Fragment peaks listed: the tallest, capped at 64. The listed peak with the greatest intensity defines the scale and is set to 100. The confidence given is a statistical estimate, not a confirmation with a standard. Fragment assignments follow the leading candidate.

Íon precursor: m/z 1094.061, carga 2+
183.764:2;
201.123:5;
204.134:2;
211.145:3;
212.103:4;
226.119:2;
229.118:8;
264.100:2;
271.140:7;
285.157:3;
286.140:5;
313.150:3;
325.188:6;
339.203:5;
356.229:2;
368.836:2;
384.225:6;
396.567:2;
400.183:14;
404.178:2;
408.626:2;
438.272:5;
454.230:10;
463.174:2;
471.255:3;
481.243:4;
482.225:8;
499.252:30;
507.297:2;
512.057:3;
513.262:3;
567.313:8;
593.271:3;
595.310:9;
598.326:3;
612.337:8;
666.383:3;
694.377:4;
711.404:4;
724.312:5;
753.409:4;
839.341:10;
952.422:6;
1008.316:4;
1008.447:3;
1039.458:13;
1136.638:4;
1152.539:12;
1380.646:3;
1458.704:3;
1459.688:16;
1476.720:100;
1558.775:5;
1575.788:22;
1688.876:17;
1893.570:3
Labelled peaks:
y5: 593.27
y6 +M: 724.31
y7 +D: 839.34
y8 +L: 952.42
y9 +S: 1039.46
y10 +L: 1152.54
y13 +PNI: 1476.72
y14 +V: 1575.79
y15 +I: 1688.88
b2 +DL: 229.12
b3 +G: 286.14
b4 +N: 400.18
b5 +V: 499.25
b6 +I: 612.34
b7 +V: 711.40
y13-H2O: 1458.70
y13-NH3: 1459.69
y14-NH3: 1558.78
b5-H2O: 481.24
b5-NH3: 482.23
b6-NH3: 595.31
b7-NH3: 694.38
a2: 201.12
a5: 471.26
internal-PN: 212.10
internal-GNV: 271.14
internal-LGN: 285.16
internal-PNI: 325.19
internal-LGNV: 384.23
internal-PNIL: 438.27
Likeliest peptide: DLGNVIVPNILSLDMNSMNK (99%)
Calculated mass: 2186.1075 Da; Protein: Mediator of RNA polymerase II transcription subunit 5 (NUT1, P53114); Protein positions: 160-179; Protein's organism: Saccharomyces cerevisiae; Measured neutral mass: 2186.107 Da; Order not fixed by the main ion series: D1-L2, P8-I10, N16-K20

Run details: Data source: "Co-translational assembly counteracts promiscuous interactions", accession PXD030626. Sampled organism(s): Saccharomyces cerevisiae. The digestion used trypsin. These spectra were measured on Orbitrap Fusion Lumos. The peak lists were processed by MaxQuant, which moves fragments of known charge to their 1+ m/z.